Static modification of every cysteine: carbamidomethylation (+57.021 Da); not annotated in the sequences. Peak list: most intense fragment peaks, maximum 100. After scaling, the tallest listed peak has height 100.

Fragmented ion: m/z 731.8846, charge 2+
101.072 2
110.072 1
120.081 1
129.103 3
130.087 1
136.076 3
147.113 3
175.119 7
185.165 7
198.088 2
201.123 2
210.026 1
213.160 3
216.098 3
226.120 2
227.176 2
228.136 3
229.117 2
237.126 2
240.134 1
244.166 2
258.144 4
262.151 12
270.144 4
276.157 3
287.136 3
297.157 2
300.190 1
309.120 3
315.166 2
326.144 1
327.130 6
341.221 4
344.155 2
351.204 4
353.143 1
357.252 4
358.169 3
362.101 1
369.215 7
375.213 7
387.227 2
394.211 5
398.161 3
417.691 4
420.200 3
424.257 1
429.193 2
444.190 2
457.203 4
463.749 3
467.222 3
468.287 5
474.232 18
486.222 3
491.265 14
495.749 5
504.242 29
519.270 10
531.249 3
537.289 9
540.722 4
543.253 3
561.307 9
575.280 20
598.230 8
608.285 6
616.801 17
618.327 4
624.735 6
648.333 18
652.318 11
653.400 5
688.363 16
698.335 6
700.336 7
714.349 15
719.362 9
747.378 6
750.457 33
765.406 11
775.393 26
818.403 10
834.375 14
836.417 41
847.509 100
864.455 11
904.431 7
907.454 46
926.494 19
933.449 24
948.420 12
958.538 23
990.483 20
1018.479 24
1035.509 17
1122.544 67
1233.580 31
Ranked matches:
1. LVQSQASTSWVEK | 99%
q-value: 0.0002
Protein's organism: Toxoplasma gondii
Neutral mass: 1461.755 Da
Marked peaks: {"y1": 147.113, "y2": 276.157, "y4": 561.307, "y5": 648.333, "y7": 836.417, "y8": 907.454, "y9": 1035.509, "y10": 1122.544, "b2": 213.160, "b3": 341.221, "y1-H2O": 129.103, "y1-NH3": 130.087, "y2-H2O": 258.144, "y7-H2O": 818.403, "y9-NH3": 1018.479, "y11-NH3": 1233.580, "y11-H2O++": 616.801, "a2": 185.165, "int(SQA)": 287.136, "int(VQS-H2O)": 297.157, "int(VQS)": 315.166, "int(QSQ-H2O)": 326.144, "int(QSQ)": 344.155, "Q immonium": 101.072}
Probably mixed in: VVTSVQPPPAQPLK (2+, m/z 730.93): y3 357.252, b4 387.227, y6 653.400, y7 750.457, y8 847.509

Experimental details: Organisms in this study: Homo sapiens and Toxoplasma gondii RH. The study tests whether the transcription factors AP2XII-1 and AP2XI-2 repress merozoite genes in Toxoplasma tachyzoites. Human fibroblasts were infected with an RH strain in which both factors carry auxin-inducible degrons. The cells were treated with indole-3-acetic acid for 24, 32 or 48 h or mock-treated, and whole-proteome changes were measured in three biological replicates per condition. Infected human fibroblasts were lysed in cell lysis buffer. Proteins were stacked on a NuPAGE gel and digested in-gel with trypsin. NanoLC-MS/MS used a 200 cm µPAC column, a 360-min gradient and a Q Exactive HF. Recorded for this sample: strain: RH AP2XII-1 mAID / AP2XI-2 mAID; material: infected human foreskin fibroblast cells; genotype: AP2XII-1 and AP2XI-2 conditional double knockdown (auxin-inducible degron); treatment: indole-3-acetic acid (AP2 depletion); time: 48 h; medium: DMEM with 10% fetal bovine serum. Digested with trypsin. Mass spectrometer used: Q Exactive HF.